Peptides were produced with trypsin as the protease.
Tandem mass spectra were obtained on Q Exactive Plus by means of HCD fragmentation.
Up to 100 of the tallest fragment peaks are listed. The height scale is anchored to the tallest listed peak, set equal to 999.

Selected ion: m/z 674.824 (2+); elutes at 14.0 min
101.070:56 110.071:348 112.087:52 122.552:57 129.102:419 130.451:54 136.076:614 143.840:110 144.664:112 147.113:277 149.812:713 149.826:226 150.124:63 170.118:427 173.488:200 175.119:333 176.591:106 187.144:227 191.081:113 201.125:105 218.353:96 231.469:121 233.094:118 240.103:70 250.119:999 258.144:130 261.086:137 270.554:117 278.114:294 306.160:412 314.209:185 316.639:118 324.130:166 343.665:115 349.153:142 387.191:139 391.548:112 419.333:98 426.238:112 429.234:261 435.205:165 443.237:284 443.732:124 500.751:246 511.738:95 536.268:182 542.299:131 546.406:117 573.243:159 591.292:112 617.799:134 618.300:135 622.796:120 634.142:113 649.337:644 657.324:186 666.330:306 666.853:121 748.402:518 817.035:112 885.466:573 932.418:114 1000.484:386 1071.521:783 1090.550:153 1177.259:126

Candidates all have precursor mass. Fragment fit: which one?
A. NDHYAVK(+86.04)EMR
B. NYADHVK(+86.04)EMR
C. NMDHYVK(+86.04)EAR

B

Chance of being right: 90%
Explained peaks: 250.119 [a(2)] | 1071.521 [y(8)] | 649.337 [y(4)] | 136.076 [imm. Y] | 885.466 [y(6)] | 748.402 [y(5)] | 306.160 [y(2)] | 1000.484 [y(7)] | 110.071 [imm. H] | 175.119 [y(1)] | 278.114 [b(2)] | 443.237 [y(6)(2+)] | 500.751 [y(7)(2+)] | 314.209 [internal VK(+86.04)] | 536.268 [y(8)(2+)] | 324.130 [internal ADH] | 435.205 [y(3)] | 349.153 [b(3)] | 261.086 [b(2)-NH3] | 618.300 [y(9)(2+) 13C] | 617.799 [y(9)(2+)] | 112.087 [imm. R-NH3]